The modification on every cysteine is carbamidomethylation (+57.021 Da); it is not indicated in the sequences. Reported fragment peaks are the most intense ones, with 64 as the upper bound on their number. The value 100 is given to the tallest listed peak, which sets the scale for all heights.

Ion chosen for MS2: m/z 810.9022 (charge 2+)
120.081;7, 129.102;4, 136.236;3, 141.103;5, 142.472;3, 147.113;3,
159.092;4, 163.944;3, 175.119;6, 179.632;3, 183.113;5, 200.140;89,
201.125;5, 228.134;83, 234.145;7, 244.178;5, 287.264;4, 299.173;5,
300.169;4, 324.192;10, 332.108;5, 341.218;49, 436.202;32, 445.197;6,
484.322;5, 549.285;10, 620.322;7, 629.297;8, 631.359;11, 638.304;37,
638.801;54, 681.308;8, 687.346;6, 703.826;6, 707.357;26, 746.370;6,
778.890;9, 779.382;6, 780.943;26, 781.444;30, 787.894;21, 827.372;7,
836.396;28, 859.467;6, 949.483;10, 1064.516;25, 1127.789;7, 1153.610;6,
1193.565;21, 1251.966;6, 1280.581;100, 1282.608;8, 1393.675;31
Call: NLISEDIESAISDSK
Chance of being right: 0.99
Modifications: none
Formula: C67H113N17O29
Share of listed intensity explained: 63%
Protein: Epidermal growth factor receptor kinase substrate 8 (EPS8, Q12929)
Species: Homo sapiens
Neutral mass: 1619.790 Da
Peak labels: 147.113 = y1 | 234.145 = y2 | 436.202 = y4 | 549.285 = y5 | 620.322 = y6 | 707.357 = y7 | 836.396 = y8 | 949.483 = y9 | 1064.516 = y10 | 1193.565 = y11 | 1280.581 = y12 | 1393.675 = y13 | 228.134 = b2 | 341.218 = b3 | 129.102 = y1-H2O | 324.192 = b3-NH3 | 200.140 = a2 | 183.113 = int(IS-H2O) | 201.125 = int(IS) | 332.108 = int(SED)

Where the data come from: Source species: Homo sapiens. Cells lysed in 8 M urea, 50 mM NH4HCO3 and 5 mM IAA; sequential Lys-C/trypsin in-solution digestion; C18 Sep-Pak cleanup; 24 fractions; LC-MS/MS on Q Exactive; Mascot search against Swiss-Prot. Spectra were acquired by HCD fragmentation.